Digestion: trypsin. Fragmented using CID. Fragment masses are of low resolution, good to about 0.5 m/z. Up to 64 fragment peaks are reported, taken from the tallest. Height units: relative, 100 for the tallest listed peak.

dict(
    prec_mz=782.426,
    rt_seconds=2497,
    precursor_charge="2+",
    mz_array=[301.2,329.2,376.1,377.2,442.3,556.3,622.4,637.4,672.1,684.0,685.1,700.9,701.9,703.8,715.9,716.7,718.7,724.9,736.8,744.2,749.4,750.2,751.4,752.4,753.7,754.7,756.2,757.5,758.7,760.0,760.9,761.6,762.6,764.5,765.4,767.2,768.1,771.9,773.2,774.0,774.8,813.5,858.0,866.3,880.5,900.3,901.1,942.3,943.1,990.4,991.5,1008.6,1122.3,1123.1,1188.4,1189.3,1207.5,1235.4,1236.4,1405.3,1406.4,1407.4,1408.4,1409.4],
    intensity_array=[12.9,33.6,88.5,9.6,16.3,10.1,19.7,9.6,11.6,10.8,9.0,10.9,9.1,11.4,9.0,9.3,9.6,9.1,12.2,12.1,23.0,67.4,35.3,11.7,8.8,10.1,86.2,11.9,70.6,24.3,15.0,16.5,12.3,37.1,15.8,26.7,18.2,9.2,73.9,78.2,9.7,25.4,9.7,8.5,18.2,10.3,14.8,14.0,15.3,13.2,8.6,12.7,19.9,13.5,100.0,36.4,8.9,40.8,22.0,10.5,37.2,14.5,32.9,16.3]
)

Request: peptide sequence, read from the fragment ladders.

A precursor at m/z 782.426 with charge 2+ means a neutral mass of 1562.837 Da.

y series, reading in from the C-terminus, initial value water plus a proton (19.018):
y? 622.4: +603.4 = a gap (residues unknown)
y? 751.4: +129.0 = E
y? 880.5: +129.1 = E
y? 1008.6: +128.1 = Q
y? 1122.3: +113.7 = N
y? 1235.4: +113.1 = L/I
Intact peptide (MH+) less the final y ion: 328.4 = V with the terminal +229.16

In the b series, reading runs from the N-terminus and begins at a proton (1.007):
b1 329.2: +328.2 = V with the terminal +229.16
b2 442.3: +113.1 = L/I
b3 556.3: +114.0 = N
b5 813.5: +257.2 = possibly A + W, or C(+57.02) + P, or E + Q, or R + T
b6 942.3: +128.8 = E
b8 1188.4: +246.1 = possibly D + M, or F + V, or M(+15.99) + V
Going from the last b ion to the whole peptide (MH+ minus water): 357.4 = K(+229.16)

What the steps support is [+229.1629]-VLNQEE[246.1]K[+229.1629]; they leave the rest open. L is written for L/I.

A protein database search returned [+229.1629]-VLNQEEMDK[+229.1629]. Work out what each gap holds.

246.1 = MD (calculated 246.067)
The peptide's calculated mass is 1562.838 Da.

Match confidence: 0.99
Peak annotations: 301.2 is a1, 329.2 is b1, 376.1 is y1 or y4 2+, 442.3 is b2, 556.3 is b3, 622.4 is y3, 751.4 is y4, 752.4 is y4 isotope, 773.2 is prec-H2O 2+, 813.5 is b5, 880.5 is y5, 942.3 is b6, 990.4 is y6-H2O, 991.5 is y6-H2O isotope, 1008.6 is y6, 1122.3 is y7, 1123.1 is y7 isotope, 1188.4 is b8, 1189.3 is b8 isotope, 1235.4 is y8, 1236.4 is y8 isotope